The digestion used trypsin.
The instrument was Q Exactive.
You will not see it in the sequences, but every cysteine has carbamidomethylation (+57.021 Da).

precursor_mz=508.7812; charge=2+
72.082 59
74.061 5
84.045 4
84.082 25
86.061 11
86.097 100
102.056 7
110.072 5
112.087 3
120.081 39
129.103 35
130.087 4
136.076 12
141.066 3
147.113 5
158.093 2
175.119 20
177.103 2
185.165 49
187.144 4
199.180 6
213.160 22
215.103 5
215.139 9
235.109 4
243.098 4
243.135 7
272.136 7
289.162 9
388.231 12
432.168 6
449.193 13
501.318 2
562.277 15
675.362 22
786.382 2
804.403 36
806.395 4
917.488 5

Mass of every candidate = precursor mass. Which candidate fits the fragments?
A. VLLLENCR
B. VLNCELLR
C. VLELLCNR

Option C: VLELLCNR. How many b and y ions does each candidate match? 5 for A, 4 for B and 8 for C.

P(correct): 99%
Assigned peaks:
72.082,immonium V
84.045,immonium E-H2O
86.097,immonium L/I
102.056,immonium E
112.087,immonium R-NH3
158.093,y1-NH3
175.119,y1
185.165,a2
213.160,b2
215.139,internal-LE-CO
243.135,internal-LE
272.136,y2-NH3
289.162,y2
432.168,y3-NH3
449.193,y3
562.277,y4
675.362,y5
804.403,y6
917.488,y7